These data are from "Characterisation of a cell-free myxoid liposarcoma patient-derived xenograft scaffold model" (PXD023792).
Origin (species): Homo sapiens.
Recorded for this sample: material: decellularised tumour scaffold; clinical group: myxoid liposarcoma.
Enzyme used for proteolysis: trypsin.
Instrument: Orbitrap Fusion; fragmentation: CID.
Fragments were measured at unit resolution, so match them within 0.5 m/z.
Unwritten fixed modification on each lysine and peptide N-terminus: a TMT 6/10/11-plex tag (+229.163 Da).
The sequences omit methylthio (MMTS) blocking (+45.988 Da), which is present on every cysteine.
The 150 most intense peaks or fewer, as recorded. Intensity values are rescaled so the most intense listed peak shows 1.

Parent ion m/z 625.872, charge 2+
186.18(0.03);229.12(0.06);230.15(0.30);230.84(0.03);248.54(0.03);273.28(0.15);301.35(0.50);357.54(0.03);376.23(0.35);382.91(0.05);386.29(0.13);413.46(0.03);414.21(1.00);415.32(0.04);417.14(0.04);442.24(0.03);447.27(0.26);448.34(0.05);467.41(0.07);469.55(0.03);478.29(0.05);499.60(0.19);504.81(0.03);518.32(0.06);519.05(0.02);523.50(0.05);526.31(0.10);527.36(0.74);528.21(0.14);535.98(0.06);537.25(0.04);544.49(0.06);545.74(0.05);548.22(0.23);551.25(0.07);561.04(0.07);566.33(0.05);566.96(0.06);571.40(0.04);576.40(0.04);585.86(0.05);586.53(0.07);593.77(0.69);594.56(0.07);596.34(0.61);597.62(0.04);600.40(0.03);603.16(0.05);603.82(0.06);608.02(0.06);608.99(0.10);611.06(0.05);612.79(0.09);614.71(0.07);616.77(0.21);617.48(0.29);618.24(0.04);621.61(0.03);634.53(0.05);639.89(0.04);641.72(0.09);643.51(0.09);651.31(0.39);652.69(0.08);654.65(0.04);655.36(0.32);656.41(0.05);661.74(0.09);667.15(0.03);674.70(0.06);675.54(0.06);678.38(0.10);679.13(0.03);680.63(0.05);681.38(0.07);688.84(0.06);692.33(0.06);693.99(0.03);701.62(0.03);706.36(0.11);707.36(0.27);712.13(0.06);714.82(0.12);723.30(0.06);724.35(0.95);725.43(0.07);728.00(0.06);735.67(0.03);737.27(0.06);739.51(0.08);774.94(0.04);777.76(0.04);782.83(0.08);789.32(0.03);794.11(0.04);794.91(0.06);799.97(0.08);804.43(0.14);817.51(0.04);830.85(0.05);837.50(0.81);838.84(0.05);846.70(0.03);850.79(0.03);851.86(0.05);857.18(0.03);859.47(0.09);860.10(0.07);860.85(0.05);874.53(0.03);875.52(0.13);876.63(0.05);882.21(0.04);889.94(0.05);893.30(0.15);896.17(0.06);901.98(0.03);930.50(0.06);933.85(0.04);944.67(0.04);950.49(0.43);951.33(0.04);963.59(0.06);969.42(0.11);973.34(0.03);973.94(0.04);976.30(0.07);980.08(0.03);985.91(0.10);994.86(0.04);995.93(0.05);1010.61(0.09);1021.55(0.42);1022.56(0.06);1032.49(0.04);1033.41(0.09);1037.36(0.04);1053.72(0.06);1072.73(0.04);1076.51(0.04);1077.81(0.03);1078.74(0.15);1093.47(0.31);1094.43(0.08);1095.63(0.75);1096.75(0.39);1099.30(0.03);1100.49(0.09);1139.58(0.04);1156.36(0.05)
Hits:
1. ALIQCAK	near certain
Modified residues: only the fixed ones; Calculated mass: 1249.7292 Da; Intensity explained: 42%; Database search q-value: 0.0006; Protein match: Vinculin (VCL, P18206); Stretches of unproven order: none
Labelled peaks: 376.23 -> y1 +K | 447.27 -> y2 +A | 596.34 -> y3 +C | 724.35 -> y4 +Q | 837.50 -> y5 +I | 950.49 -> y6 +L | 301.35 -> b1 +A | 414.21 -> b2 +L | 527.36 -> b3 +I | 655.36 -> b4 +Q | 804.43 -> b5 +C | 875.52 -> b6 +A | 706.36 -> y4-H2O | 707.36 -> y4-NH3 | 273.28 -> a1 | 386.29 -> a2 | 616.77 -> precursor-H2O^2+ | 415.32 -> b2 13C | 448.34 -> y2 13C | 528.21 -> b3 13C | 656.41 -> b4 13C | 725.43 -> y4 13C | 876.63 -> b6 13C | 951.33 -> y6 13C